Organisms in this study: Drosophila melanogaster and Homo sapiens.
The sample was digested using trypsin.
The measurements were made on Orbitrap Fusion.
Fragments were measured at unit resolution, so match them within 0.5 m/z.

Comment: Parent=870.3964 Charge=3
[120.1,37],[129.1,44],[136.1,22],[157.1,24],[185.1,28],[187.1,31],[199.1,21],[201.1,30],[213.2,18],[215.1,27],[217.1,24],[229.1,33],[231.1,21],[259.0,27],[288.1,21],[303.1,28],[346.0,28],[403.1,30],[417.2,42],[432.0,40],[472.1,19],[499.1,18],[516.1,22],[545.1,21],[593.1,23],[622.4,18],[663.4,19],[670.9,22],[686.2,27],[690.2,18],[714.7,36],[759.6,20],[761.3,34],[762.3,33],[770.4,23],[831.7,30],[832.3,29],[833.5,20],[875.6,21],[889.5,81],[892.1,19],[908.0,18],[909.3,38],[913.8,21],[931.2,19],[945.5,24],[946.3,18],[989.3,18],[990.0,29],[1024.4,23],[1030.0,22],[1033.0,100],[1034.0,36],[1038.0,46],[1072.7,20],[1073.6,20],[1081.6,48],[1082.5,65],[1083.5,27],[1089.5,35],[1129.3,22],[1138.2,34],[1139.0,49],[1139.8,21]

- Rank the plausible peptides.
  1. [Acetyl]-MEEISSLDSFGADSNARPESATPR - secure

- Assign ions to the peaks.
  1033.0 y20++, 889.5 y17++, 432.0 b3, 120.1 imm. F, 714.7 y14++, 1089.5 y21++, 187.1 y3++, 831.7 y16++, 832.3 b7, 303.1 b2, 686.2 y13++, 157.1 y1-H2O, 545.1 b4, 989.3 y19++